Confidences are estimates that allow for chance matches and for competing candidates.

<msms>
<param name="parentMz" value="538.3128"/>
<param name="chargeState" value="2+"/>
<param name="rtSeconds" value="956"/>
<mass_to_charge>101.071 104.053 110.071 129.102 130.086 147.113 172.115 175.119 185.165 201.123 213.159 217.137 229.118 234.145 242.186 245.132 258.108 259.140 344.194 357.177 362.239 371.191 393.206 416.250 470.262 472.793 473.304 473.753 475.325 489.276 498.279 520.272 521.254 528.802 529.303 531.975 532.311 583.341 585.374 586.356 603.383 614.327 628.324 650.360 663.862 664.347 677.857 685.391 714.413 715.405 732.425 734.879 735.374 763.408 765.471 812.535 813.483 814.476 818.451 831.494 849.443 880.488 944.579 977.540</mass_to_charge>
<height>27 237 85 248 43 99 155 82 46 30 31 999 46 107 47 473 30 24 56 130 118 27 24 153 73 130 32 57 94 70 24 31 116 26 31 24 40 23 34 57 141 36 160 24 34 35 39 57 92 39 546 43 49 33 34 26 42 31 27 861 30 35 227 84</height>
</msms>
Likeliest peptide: MLVEQLKSK
Confidence: 99%
Modified residues: none
Molecular formula: C47H86N12O14S
Calculated mass: 1074.6107 Da
Share of listed intensity explained: 76%
Backbone bonds with an ion: 8 of 8
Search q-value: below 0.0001
Protein's organism: Akkermansia muciniphila
Measured neutral mass: 1074.611 Da
Order not shown by the fragments: none
Matched peaks:
imm Q 101.071
imm M 104.053
y1-H2O 129.102
y1-NH3 130.086
y1 147.113
int LV-CO 185.165
int VE-CO 201.123
int LV 213.159
a2 217.137
int VE 229.118
y2 234.145
int LK 242.186
b2 245.132
int EQ 258.108
int VEQ 357.177
y3 362.239
int EQL 371.191
y7++ 416.250
int LVEQ 470.262
y8++ 472.793
y4 475.325
prec-H2O++ 529.303
y5-H2O 585.374
y5-NH3 586.356
y5 603.383
y6-H2O 714.413
y6-NH3 715.405
y6 732.425
y7-H2O 813.483
y7 831.494
y8 944.579

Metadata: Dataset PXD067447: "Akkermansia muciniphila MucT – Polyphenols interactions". The sample material stems from Akkermansia muciniphila ATCC BAA-835. Recorded for this sample: strain: MucT (ATCC BAA-835); material: cells; medium: basal medium; treatment: vehicle control; time: 21 h. Digested with trypsin. Spectra were recorded on Orbitrap Exploris 480 using HCD fragmentation.